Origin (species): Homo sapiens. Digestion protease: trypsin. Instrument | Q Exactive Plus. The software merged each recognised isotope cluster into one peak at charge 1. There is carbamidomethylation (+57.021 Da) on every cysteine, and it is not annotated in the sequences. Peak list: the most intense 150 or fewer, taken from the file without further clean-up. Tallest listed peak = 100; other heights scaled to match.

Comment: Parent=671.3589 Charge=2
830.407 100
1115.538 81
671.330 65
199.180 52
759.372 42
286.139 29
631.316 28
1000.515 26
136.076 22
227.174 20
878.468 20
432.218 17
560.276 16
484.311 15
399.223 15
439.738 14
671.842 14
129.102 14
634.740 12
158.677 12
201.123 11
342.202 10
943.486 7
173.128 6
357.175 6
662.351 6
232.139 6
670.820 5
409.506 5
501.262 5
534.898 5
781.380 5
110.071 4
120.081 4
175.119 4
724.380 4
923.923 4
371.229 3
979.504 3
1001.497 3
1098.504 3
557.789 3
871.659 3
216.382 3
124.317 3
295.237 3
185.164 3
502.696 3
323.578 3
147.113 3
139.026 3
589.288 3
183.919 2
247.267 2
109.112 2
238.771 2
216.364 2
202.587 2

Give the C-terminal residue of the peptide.
Arginine, symbol R.

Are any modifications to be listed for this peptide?
Modifications to report: none.

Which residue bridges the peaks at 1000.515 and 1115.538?
The gap is 115.023, which matches aspartate (D), residue mass 115.027.

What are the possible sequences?
LLDGLAQAQAEGR - near certain

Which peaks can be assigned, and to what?
y1 175.12 | a2 199.18 | b2 227.17 | y2 232.14 | internal-LDG 286.14 | b3 342.20 | internal-DGLA 357.18 | a4 371.23 | b4 399.22 | y4 432.22 | y5 560.28 | y6 631.32 | parent-H2O 2+ 662.35 | y7 759.37 | y8 830.41 | y9 943.49 | y10 1000.52 | y11-NH3 1098.50 | y11 1115.54

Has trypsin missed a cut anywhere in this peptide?
No missed sites.

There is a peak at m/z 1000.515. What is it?
You are looking at y10 at m/z 1000.515, which corresponds to the last 10 residues (GLAQAQAEGR), charge 1+.

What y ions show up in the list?
y1, y2, y4, y5, y6, y7, y8, y9, y10 and y11.